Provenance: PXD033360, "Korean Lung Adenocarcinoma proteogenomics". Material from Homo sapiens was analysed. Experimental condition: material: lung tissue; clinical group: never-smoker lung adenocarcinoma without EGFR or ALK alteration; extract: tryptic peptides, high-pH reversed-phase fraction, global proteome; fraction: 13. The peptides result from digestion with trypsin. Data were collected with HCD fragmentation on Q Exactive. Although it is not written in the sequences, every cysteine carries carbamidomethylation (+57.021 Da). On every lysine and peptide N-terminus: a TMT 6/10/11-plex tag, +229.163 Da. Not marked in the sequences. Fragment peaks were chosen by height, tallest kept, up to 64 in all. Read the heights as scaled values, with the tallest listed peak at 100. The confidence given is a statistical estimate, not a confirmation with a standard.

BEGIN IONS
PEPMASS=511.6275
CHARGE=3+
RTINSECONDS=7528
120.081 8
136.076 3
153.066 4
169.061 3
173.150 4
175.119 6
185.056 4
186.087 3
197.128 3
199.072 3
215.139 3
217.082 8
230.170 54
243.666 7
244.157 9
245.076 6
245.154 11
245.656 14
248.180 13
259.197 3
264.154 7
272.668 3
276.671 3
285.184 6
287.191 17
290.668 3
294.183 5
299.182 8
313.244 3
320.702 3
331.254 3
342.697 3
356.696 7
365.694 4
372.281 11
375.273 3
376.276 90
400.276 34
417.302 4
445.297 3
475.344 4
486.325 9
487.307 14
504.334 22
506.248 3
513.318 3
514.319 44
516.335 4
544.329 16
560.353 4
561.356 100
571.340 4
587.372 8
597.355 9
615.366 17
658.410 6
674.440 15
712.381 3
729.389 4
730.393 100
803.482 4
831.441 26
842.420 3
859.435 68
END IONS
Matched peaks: y3 561.356, b5 730.393, y1 376.276, b6 859.435, cleaved tag 230.170, b3 514.319, b2 400.276, a6 831.441, y2 504.334, b1 287.191, b4 615.366, y3-NH3 544.329, y4 674.440, y2-NH3 487.307, a2 372.281, b4-H2O 597.355, y2-NH3(2+) 244.157, a3 486.325, int TD 217.082, a4 587.372, int DE 245.076, y5 803.482, a1 259.197, b5-H2O 712.381, int TD-H2O 199.072, int GQ 186.087, y3-NH3(2+) 272.668
Possible peptides: {"GLNTDELGQK": "99%"}
Mods: only the fixed ones
Elemental formula: C60[13C]8H115N15[15N]2O22
Monoisotopic mass: 1531.8612 Da
Intensity explained: 79%
Bond coverage: 9 of 9
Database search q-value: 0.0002
Taxon: Homo sapiens
Neutral mass: 1531.861 Da
Order taken from the database: none